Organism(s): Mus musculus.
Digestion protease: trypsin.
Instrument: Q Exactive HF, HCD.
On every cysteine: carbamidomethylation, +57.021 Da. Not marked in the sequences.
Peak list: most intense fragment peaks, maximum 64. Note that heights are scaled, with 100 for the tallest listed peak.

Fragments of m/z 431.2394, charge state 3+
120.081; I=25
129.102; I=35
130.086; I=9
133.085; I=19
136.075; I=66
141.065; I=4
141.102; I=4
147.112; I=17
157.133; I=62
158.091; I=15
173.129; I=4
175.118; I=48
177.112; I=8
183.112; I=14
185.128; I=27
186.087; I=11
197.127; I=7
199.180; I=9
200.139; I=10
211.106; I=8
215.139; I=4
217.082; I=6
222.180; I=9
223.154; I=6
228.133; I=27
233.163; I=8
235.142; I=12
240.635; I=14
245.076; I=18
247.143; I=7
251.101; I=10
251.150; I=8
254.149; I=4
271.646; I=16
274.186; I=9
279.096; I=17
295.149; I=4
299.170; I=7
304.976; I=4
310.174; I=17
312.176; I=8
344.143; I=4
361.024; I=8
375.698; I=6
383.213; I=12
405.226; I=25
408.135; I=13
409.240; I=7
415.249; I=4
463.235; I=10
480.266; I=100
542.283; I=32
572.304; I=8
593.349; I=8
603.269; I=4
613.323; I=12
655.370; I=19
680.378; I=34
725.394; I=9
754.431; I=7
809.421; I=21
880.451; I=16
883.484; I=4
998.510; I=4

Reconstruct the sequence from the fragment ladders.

Converting the precursor at m/z 431.2394 (3+) to neutral mass gives 1290.696 Da.

Start at 19.018 (water plus a proton) and follow the y series from the C-terminus:
y1 175.118: +156.100 = R
y2 312.176: +137.058 = H
y3 383.213: +71.037 = A
y4 480.266: +97.053 = P
y5 593.349: +113.083 = L/I
y6 680.378: +87.029 = S
y7 809.421: +129.043 = E
y8 880.451: +71.030 = A
Intact peptide (MH+) less the final y ion: 411.25 = an unassigned stretch

Partial sequence: {411.25}AESLPAHR. L = Leu or Ile.

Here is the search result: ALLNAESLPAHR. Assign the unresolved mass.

The gap of 411.25 is ALLN, calculated 411.248.
Peptide mass: 1290.704 Da (calculated).

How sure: very strong, 99%
Peak labels: a2 157.133, y1-NH3 158.091, y1 175.118, b2 185.128, y4^2 240.635, y2-NH3 295.149, internal-LNA 299.170, y2 312.176, y3 383.213, y4-NH3 463.235, y4 480.266, y5 593.349, y6 680.378, y7 809.421, y8 880.451
Apparently also in the isolation window: KYDEVLHMVR (3+, m/z 430.56): y2 274.186, y3 405.226, y4 542.283, y5 655.370, y6 754.431